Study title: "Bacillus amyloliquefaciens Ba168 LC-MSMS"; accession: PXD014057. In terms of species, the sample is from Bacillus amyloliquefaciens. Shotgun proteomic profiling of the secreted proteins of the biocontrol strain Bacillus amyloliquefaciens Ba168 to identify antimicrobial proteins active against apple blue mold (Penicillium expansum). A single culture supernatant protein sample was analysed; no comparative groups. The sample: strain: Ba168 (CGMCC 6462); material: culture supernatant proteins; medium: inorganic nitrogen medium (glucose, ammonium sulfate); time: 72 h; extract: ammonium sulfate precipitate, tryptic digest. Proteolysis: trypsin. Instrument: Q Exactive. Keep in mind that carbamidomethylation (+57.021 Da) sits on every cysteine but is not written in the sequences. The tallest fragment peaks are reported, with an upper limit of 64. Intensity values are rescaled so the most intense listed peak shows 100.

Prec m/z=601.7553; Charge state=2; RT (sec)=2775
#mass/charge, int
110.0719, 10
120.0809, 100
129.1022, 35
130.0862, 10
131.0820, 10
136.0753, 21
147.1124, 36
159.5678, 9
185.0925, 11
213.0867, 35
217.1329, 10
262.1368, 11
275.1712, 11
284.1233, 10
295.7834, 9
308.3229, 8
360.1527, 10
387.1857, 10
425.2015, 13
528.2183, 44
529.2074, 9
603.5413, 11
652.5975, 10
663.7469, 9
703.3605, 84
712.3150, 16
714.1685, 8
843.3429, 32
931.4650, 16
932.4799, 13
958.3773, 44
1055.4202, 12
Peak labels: y1 147.1124, y2 262.1368, y3 425.2015, y6 712.3150, y7 843.3429, y8 958.3773, y9 1055.4202, y9^2+ 528.2183, b3 360.1527, y1-H2O 129.1022, y1-NH3 130.0862, a2 217.1329, internal PD-CO 185.0925, internal PD 213.0867, immonium F 120.0809, immonium Y 136.0753
Top candidate: FPDMSEAYDK, very high
Modifications: none; Formula: C53H75N11O19S; Precursor mass error: -0.1 ppm; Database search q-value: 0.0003; Precursor neutral mass: 1201.496 Da; Stretches of unproven order: S5-A7